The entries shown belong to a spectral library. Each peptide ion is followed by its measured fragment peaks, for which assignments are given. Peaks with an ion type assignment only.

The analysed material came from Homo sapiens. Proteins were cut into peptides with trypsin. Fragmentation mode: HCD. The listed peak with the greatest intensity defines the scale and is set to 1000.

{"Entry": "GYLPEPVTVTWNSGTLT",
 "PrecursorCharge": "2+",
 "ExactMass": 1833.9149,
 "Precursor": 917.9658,
 "ions": [[221.093,1000,"b(2)"],[334.177,650,"b(3)"],[193.097,508,"a(2)"],[956.511,467,"b(9)"],[233.150,465,"y(2)"],[215.139,347,"y(2)-H2O"],[756.395,332,"b(7)"],[879.423,323,"y(8)"],[760.364,314,"y(7)-H2O"],[861.413,294,"y(8)-H2O"],[592.296,280,"y(6)"],[560.273,241,"b(5)"],[938.502,226,"b(9)-H2O"],[778.375,216,"y(7)"],[1275.661,214,"y(12)"]]}
Confidence: 99%

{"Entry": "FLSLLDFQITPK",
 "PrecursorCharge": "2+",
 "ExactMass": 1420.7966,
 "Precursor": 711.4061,
 "ions": [[1161.654,1000,"y(10)"],[233.165,810,"a(2)"],[961.537,580,"y(8)"],[848.453,473,"y(7)"],[261.160,356,"b(2)"],[227.176,265,"int. LL"],[330.182,265,"b(3)-H2O"],[244.166,251,"y(2)"],[348.193,245,"b(3)"],[345.214,242,"y(3)"],[1074.621,232,"y(9)"],[199.181,209,"int. LL-CO"],[733.426,207,"y(6)"],[201.124,131,"int. LS"],[443.267,118,"b(4)-H2O"],[173.129,108,"int. LS-CO"],[504.247,74,"int. LDFQ"],[458.298,68,"y(4)"],[314.208,59,"int. LSL"],[129.102,56,"y(1)-H2O"],[586.357,55,"y(5)"],[296.198,53,"int. LSL-H2O"],[147.113,48,"y(1)"],[1274.739,47,"y(11)"],[461.277,44,"b(4)"],[391.162,43,"int. DFQ"],[342.203,40,"int. LLD"],[1143.641,37,"y(10)-H2O"],[433.282,36,"a(4)"]]}
Confidence: 99%

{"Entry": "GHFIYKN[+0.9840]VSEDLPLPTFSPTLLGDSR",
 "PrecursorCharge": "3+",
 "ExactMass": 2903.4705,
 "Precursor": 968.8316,
 "ions": [[1290.672,1000,"y(12)"],[645.840,349,"y(12)²⁺"],[858.471,292,"y(8)"],[1404.682,278,"b(12)"],[945.502,238,"y(9)"],[1500.808,199,"y(14)"],[1092.571,193,"y(10)"],[751.372,184,"b(13)²⁺"],[1614.819,173,"b(14)"],[702.845,139,"b(12)²⁺"],[262.152,130,"y(2)"],[646.303,130,"b(11)²⁺"],[195.088,119,"b(2)"],[1193.618,110,"y(11)"],[342.157,105,"b(3)"],[183.150,74,"int. LP-CO"],[1403.755,69,"y(13)"],[455.242,68,"b(4)"],[807.913,68,"b(14)²⁺"],[618.305,60,"b(5)"],[211.145,57,"int. LP"],[960.495,57,"b(8)"],[199.108,56,"int. PT"],[1272.661,51,"y(12)-H2O"],[750.908,50,"y(14)²⁺"],[433.210,50,"int. PTFS"],[1386.673,48,"b(12)-H2O"],[636.834,47,"y(12)-H2O²⁺"],[434.201,45,"y(4)"],[693.840,45,"b(12)-H2O²⁺"],[547.285,42,"y(5)"],[1029.526,33,"b(9)-H2O"],[1376.687,32,"a(12)"],[171.113,32,"int. LG"],[637.298,28,"b(11)-H2O²⁺"],[1176.572,27,"b(10)"],[861.428,26,"b(7)"]]}
Confidence: 98%

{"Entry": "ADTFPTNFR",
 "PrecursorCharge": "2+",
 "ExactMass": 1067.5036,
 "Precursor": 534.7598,
 "ions": [[634.332,1000,"y(5)"],[317.670,149,"y(5)²⁺"],[270.109,142,"b(3)-H2O"],[288.120,141,"b(3)"],[781.401,127,"y(6)"],[221.129,93,"int. TF-CO"],[120.081,86,"immonium F"],[882.449,74,"y(7)"],[187.072,73,"b(2)"],[537.280,57,"y(4)"],[417.178,34,"b(4)-H2O"],[391.204,32,"y(6)²⁺"],[617.306,30,"y(5)-NH3"],[175.119,28,"y(1)"],[249.124,26,"int. TF"],[616.322,26,"y(5)-H2O"],[159.077,23,"a(2)"],[231.113,19,"int. TF-H2O"],[436.232,15,"y(3)"],[217.082,13,"int. DT"],[997.475,11,"y(8)"]]}
Confidence: 99%

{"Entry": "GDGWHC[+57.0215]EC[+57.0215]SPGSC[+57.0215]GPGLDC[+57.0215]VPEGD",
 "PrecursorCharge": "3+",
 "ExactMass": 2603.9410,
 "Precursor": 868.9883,
 "ions": [[417.163,1000,"y(4)"],[1089.353,151,"b(9)"],[284.125,109,"int. PEG"],[191.067,95,"y(2)"],[399.152,90,"y(4)-H2O"],[383.194,71,"int. PGLD"],[1094.903,69,"b(20)²⁺"],[1085.898,61,"b(20)-H2O²⁺"],[1547.512,60,"b(14)"],[1071.343,59,"b(9)-H2O"],[1045.368,55,"b(19)²⁺"],[302.099,55,"y(3)-H2O"],[320.110,52,"y(3)"],[907.840,48,"b(17)²⁺"],[1490.490,47,"b(13)"],[842.291,47,"b(7)"],[1002.321,46,"b(8)"],[1330.461,46,"b(12)"],[965.355,46,"b(18)²⁺"],[851.301,34,"b(16)²⁺"],[1243.427,32,"b(11)"],[1036.365,30,"b(19)-H2O²⁺"],[516.232,29,"y(5)"],[553.217,26,"b(5)"]]}
Confidence: 99%

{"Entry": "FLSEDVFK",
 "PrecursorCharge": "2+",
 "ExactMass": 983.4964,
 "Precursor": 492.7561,
 "ions": [[724.352,1000,"y(6)"],[120.081,724,"immonium F"],[233.165,712,"a(2)"],[837.436,230,"y(7)"],[294.182,210,"y(2)"],[332.109,138,"int. SED"],[261.160,132,"b(2)"],[431.178,112,"int. SEDV"],[508.277,77,"y(4)"],[393.250,73,"y(3)"],[147.113,49,"y(1)"],[637.320,46,"y(5)"],[819.425,39,"y(7)-H2O"],[129.102,39,"y(1)-H2O"],[706.341,25,"y(6)-H2O"],[483.751,21,"precursor-H2O²⁺"],[276.171,20,"y(2)-H2O"],[217.082,17,"int. SE"],[445.194,14,"int. LSED"],[130.086,13,"y(1)-NH3"],[344.146,11,"int. EDV"],[201.124,11,"int. LS"]]}
Confidence: 99%